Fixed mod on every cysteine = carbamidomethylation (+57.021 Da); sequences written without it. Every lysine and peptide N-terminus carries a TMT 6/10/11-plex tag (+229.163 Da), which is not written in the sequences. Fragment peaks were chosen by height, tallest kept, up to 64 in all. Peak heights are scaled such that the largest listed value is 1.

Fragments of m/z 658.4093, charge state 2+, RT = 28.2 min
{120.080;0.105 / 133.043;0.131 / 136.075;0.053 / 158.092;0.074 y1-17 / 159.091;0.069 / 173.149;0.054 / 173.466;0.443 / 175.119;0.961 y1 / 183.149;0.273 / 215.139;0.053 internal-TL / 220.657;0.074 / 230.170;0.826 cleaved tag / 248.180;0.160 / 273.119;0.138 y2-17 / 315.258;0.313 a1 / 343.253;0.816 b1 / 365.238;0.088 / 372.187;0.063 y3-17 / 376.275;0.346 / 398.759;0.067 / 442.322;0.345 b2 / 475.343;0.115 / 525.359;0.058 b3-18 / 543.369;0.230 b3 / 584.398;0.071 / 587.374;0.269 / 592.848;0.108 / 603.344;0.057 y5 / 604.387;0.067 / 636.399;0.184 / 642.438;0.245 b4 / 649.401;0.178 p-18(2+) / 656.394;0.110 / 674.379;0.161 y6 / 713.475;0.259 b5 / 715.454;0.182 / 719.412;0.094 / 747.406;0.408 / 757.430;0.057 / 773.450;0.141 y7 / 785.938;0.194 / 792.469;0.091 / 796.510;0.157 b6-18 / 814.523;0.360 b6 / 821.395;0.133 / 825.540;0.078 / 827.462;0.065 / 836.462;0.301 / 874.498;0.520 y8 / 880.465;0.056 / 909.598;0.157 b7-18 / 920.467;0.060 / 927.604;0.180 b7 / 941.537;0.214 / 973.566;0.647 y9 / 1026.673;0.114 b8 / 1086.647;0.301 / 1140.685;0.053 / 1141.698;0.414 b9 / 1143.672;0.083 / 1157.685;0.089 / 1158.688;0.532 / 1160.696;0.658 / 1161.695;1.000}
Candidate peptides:
1. LVTVATLVDR - firm, 99%
Mods: only the fixed ones
Precursor mass error: -2.5 ppm
Intensity explained: 50%
Backbone bonds with an ion: 9 of 9
Source protein: 40S ribosomal protein S25 (CTHT_0015340, G0S1Y9)
Position in protein: 48-57
Organism: Chaetomium thermophilum

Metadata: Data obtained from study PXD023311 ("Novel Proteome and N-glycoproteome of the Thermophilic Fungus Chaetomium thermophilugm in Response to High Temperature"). Sample from Thermochaetoides thermophila. Recorded for this sample: strain: CGMCC 3.17990; material: mycelium; medium: CCM medium; time: 3 days growth; temperature: 30, 50 and 55 °C mixed in one TMT set; fraction: 2. Peptides were generated by digestion with trypsin. Setup: Q Exactive Plus, HCD.